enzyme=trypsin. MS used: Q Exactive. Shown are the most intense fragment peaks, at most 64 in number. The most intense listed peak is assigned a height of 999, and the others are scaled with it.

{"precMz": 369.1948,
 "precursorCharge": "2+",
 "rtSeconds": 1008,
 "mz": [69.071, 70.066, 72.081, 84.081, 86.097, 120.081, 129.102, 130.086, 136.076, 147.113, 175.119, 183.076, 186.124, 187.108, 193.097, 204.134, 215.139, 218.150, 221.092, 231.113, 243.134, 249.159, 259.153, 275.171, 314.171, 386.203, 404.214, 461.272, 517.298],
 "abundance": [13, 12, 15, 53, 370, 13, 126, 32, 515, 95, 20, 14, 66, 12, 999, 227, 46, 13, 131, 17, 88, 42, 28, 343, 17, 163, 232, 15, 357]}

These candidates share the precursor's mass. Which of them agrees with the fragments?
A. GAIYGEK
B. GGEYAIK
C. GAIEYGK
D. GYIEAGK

D; GYIEAGK. Compare the matched b and y ions: 1 for A, 1 for B, 2 for C and 7 for D.

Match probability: 99%
Annotated peaks: y_1 = 147.113, y_2 = 204.134, y_3 = 275.171, y_4 = 404.214, y_5 = 517.298, y_5^2 = 259.153, b_2 = 221.092, y_1-H2O = 129.102, y_1-NH3 = 130.086, y_2-H2O = 186.124, y_2-NH3 = 187.108, y_4-H2O = 386.203, a_2 = 193.097, internal-IE-CO = 215.139, internal-IE = 243.134, internal-IEA = 314.171, Imm-K-NH3 = 84.081, Imm-L/I = 86.097, Imm-Y = 136.076